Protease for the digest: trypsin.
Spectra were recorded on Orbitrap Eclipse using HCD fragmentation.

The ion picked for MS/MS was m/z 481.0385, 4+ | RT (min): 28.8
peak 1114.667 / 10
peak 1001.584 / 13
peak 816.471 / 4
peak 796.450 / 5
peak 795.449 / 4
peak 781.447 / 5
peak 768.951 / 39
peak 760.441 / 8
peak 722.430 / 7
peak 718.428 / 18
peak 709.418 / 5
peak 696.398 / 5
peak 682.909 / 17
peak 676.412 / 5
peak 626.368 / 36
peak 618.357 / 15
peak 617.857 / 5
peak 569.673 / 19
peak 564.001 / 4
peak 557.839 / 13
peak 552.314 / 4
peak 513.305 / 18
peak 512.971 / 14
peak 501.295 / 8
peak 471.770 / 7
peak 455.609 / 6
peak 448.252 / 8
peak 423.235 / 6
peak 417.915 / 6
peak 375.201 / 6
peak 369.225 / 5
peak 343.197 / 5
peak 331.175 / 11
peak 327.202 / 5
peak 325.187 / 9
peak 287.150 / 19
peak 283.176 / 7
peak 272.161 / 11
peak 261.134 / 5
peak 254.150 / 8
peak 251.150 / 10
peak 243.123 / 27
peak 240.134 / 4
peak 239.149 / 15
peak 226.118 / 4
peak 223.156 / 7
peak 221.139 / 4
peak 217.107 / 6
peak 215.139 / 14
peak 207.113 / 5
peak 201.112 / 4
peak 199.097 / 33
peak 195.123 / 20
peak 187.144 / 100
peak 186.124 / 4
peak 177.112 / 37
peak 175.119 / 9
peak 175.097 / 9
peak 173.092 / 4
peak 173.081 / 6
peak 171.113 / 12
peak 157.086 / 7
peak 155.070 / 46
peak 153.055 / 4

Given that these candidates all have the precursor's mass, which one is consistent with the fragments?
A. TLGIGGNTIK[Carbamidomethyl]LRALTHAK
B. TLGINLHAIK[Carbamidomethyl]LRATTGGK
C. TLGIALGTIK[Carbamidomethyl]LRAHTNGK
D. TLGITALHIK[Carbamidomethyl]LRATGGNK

Best fit: D
Matches among the b and y ions: 5 for A, 5 for B, 5 for C and 17 for D.

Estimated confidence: 90%
Peak assignments: 187.144 -> a2, 768.951 -> y14++, 626.368 -> y11++, 569.673 -> y16+++, 513.305 -> y14+++ isotope, 718.428 -> y13++, 682.909 -> y12++, 512.971 -> y14+++, 215.139 -> b2, 557.839 -> y10++, 1001.584 -> y9, 171.113 -> int(LG), 272.161 -> b3, 1114.667 -> y10, 251.150 -> int(LH), 254.150 -> b3-H2O, 760.441 -> y14-NH3++, 501.295 -> y9++, 223.156 -> int(LH-CO), 375.201 -> y4, 417.915 -> y11+++, 423.235 -> int(TALH), 455.609 -> y12+++, 617.857 -> y11-NH3++, 343.197 -> int(GITA), 369.225 -> b10+++, 709.418 -> y13-H2O++, 816.471 -> y8, 173.092 -> int(TA)